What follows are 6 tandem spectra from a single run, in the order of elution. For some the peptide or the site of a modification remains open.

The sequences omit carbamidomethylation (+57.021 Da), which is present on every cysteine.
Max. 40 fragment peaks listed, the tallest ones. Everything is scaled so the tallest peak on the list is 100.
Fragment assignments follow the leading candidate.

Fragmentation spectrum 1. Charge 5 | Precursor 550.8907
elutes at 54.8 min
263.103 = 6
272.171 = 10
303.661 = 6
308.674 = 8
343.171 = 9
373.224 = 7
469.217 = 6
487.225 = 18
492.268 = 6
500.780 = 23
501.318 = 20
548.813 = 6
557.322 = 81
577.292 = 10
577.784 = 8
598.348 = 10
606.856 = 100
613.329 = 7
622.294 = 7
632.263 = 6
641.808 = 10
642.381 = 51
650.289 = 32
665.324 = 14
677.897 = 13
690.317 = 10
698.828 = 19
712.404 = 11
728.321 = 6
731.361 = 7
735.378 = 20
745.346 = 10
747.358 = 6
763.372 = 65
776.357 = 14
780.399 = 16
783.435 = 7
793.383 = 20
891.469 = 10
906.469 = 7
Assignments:
ion	m/z
y9^2	500.780
y16^2	906.469
y9-NH3^2	492.268
Peptide: MLVLDGYFDEIVINQLPPDFVNAK, 25%

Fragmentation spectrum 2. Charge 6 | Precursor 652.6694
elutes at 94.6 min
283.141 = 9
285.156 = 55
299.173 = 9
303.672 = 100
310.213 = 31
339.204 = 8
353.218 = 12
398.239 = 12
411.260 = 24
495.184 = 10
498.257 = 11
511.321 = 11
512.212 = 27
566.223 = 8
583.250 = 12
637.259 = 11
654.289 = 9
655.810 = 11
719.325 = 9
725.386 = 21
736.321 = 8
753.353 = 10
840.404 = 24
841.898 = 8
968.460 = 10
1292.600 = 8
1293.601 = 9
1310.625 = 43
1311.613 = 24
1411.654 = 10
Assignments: none
Peptide: unidentified

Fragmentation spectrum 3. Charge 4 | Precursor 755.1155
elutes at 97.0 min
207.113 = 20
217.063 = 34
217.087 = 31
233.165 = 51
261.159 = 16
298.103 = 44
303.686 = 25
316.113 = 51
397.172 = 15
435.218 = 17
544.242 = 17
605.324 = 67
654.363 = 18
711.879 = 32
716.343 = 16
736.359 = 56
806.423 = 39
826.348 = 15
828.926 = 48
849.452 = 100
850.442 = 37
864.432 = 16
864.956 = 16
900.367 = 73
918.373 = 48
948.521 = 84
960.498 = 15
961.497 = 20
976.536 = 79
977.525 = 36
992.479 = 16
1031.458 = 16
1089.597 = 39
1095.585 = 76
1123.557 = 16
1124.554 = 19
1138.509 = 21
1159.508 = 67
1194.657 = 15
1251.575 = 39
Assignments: none
Peptide: no peptide assigned

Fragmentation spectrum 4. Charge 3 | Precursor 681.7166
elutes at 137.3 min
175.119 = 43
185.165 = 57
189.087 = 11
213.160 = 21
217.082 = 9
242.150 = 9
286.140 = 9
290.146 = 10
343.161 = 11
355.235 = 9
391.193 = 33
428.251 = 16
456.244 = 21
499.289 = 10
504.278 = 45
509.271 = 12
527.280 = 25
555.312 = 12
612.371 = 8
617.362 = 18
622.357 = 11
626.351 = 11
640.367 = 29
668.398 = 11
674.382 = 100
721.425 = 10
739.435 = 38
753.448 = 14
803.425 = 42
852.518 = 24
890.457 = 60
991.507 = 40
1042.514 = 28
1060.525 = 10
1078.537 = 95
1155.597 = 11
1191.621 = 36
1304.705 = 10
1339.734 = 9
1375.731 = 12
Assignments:
ion	m/z
y6	674.382
y10	1078.537
y8	890.457
a2	185.165
y4	504.278
y1	175.119
y7	803.425
y9	991.507
y11	1191.621
y3	391.193
b2	213.160
y5	617.362
y13	1375.731
int(ST)	189.087
y2	290.146
y10-H2O	1060.525
b8-NH3	721.425
y12	1304.705
int(LGIA)	355.235
int(GIA)	242.150
int(SE)	217.082
Peptide: VLNGLGIAIISTSEGLLTDR with an M+1 precursor, 90%
Calculated monoisotopic mass: 2041.1419 Da | Explained intensity: 69% | Bonds covered: 14 of 19

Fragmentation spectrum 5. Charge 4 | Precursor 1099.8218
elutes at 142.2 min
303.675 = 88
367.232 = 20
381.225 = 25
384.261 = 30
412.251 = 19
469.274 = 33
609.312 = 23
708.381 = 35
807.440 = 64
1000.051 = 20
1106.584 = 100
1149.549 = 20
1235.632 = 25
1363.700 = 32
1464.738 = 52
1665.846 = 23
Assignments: none
Peptide: no peptide assigned

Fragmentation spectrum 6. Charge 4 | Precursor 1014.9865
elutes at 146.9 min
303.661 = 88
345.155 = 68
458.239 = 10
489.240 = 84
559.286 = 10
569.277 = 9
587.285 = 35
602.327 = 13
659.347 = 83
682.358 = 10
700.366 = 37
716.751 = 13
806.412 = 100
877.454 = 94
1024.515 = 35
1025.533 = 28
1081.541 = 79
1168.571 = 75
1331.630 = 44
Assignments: none
Peptide: not identified
Some peaks fit a peptide that may have been co-isolated: TGWIEILGAGMVHPSVLEMSGVDSEEYSGFAFGLGQER, charge 4, m/z 1014.73; its peaks: b3 345.155, b4 458.239, y4 489.240, b5 587.285, y5 602.327, y6 659.347, b6 700.366, y7 806.412, y8 877.454, y9 1024.515, y10 1081.541, y11 1168.571, y12 1331.630

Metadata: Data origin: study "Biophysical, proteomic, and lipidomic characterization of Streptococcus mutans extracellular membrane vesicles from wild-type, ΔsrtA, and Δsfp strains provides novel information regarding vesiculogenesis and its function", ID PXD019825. Source organism: Streptococcus mutans serotype C. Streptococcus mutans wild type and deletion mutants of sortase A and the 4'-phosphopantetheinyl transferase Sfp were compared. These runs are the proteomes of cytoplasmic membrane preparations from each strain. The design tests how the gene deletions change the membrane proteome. Digestion of the proteins employed trypsin. Mass spectrometer used: Q Exactive HF.